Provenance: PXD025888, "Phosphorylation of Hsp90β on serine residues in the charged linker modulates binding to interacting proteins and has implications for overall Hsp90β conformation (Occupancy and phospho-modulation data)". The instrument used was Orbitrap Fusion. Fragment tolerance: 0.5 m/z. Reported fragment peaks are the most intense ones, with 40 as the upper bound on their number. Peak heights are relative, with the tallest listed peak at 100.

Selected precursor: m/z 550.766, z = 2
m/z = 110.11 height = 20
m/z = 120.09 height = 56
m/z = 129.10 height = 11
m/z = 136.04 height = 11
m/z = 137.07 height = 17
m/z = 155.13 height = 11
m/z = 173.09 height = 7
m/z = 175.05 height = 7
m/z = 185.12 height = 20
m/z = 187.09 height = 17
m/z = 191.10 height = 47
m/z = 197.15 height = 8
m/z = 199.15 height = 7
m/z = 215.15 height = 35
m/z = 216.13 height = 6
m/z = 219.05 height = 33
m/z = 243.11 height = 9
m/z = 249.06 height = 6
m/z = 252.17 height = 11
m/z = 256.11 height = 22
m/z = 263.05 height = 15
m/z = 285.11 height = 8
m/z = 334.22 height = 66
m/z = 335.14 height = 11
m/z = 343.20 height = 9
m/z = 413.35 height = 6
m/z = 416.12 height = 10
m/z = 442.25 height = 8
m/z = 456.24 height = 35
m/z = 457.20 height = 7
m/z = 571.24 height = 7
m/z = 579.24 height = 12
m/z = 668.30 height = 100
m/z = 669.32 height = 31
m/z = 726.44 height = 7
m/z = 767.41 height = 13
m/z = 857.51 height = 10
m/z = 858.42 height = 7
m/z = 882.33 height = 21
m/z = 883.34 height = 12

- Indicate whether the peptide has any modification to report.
  Yes, a heavy SILAC label on R10.

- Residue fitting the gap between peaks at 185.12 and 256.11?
  The residue mass of alanine (A) is 71.04, which matches the gap of 70.99.

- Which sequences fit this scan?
  AFDVPDAEAR[Label:13C(6)15N(4)]
Conf.: 99%
Other candidates: none found

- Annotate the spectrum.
  y1: 185.12
y2: 256.11
y4: 456.24
y5: 571.24
y6: 668.30
y7: 767.41
y8: 882.33
b2: 219.05
b3: 334.22
b4-NH3: 416.12
a2: 191.10
immonium F: 120.09
y4 13C: 457.20
y6 13C: 669.32
y8 13C: 883.34

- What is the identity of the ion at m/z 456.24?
  Assignment for m/z 456.24: y4, i.e. the last 4 residues (AEAR), charge 1+.

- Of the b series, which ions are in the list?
  b2 and b3.

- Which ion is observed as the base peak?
  The peak at m/z 668.30 belongs to y6, i.e. the last 6 residues (PDAEAR), charge 1+.